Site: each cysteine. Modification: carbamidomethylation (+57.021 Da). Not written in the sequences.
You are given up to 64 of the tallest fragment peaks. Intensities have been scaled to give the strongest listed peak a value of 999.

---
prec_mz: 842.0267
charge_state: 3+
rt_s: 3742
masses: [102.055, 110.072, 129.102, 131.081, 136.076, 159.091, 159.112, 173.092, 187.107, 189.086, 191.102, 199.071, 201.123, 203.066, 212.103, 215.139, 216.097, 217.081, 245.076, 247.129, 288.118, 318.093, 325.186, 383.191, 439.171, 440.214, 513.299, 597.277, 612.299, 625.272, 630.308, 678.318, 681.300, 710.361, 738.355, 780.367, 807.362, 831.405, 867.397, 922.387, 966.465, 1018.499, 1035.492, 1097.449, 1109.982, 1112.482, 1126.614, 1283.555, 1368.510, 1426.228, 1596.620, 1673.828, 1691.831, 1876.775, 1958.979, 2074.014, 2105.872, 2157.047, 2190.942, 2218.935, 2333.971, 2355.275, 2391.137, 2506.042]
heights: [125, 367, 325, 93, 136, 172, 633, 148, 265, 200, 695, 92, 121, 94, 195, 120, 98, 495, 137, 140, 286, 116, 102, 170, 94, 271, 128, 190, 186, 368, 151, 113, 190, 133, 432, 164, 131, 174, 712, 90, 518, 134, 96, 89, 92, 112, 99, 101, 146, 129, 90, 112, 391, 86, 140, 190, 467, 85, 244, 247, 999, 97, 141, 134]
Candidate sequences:
  SVWDHIEVSDDEDETHPNIDTA (confidence 0.99)
Chemical formula: C106H154N28O44; Calculated monoisotopic mass: 2523.0674 Da; Cleavages seen: 11 of 21; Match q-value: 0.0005; Species: Mus musculus; Residues the ladder does not order: S1-V2, W3-H5, S9-D11, D13-H16, P17-N18, T21-A22
Annotation:
ion	m/z
b20+	2333.97
b7+	867.40
y2+	191.10
a2+	159.11
b8+	966.47
int. DT	217.08
b18+	2105.87
b6+	738.36
b5+	625.27
imm. H	110.07
y3-H2O+	288.12
int. PNID	440.21
b2+	187.11
b19+	2218.94
a19+	2190.94
int. DT-CO	189.09
int. PN	212.10
a5+	597.28
y6-H2O+	612.30
imm. W	159.09
y6+	630.31
y2-H2O+	173.09
int. DE	245.08
a6+	710.36
imm. E	102.06
int. SDD	318.09
y10+	1112.48
int. PNI	325.19
b11+	1283.56
b9-H2O+	1035.49
int. SD	203.07
int. WDH	439.17
b19++	1109.98
int. DT-H2O	199.07

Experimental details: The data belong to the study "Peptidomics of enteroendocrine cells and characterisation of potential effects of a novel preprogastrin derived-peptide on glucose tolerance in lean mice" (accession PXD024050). The sample under study is from Mus musculus. Peptides analyzed as is, no protease digest. The instrument was Q Exactive.